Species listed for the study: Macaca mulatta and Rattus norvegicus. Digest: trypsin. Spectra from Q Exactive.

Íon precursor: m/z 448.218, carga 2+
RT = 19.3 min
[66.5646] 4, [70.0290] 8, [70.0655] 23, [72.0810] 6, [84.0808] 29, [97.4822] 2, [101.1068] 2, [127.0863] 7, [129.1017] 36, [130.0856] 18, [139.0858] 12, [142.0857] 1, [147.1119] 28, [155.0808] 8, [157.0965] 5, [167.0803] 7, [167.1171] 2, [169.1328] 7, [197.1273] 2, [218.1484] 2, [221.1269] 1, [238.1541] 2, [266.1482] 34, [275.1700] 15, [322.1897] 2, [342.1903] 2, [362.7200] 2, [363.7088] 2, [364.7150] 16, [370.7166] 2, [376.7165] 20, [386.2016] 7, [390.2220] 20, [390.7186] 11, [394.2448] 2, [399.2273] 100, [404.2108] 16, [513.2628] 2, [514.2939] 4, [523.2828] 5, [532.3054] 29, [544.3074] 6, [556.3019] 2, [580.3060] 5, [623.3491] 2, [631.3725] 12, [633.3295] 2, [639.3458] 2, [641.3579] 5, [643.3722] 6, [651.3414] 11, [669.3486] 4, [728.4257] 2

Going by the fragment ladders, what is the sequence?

In neutral form, the 2+ precursor at m/z 448.218 has a mass of 894.421 Da.

Take water plus a proton (19.018) as the start and read the y series from the C-terminus:
y1 147.1119: +128.0941 = K
y2 218.1484: +71.0365 = A
y3 275.1700: +57.0216 = G
y4 404.2108: +129.0408 = E
y5 532.3054: +128.0946 = K
y6 631.3725: +99.0671 = V
y7 728.4257: +97.0532 = P
Remainder from the last y ion to MH+: 167.00 = S(+79.97)

The matching peptide is S[Phospho]PVKEGAK; 894.421 Da is its calculated mass.

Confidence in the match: 0.99
Peaks accounted for: {"precursor-H3PO4++": 399.2273, "y1-H2O": 129.1017, "b3-H3PO4": 266.1482, "Imm-K-NH3": 84.0808, "y5": 532.3054, "y1": 147.1119, "Imm-P": 70.0655, "y1-NH3": 130.0856, "y7++": 364.7150, "y4": 404.2108, "y3": 275.1700, "y6": 631.3725, "b7-H3PO4": 651.3414, "b2-H3PO4": 167.0803, "y4-H2O": 386.2016, "int. PV-CO": 169.1328, "Imm-V": 72.0810, "b6-H3PO4": 580.3060, "b5-H3PO4": 523.2828, "y5-H2O": 514.2939, "int. PV": 197.1273, "y2": 218.1484, "y7": 728.4257, "b4-H3PO4": 394.2448, "Imm-K": 101.1068}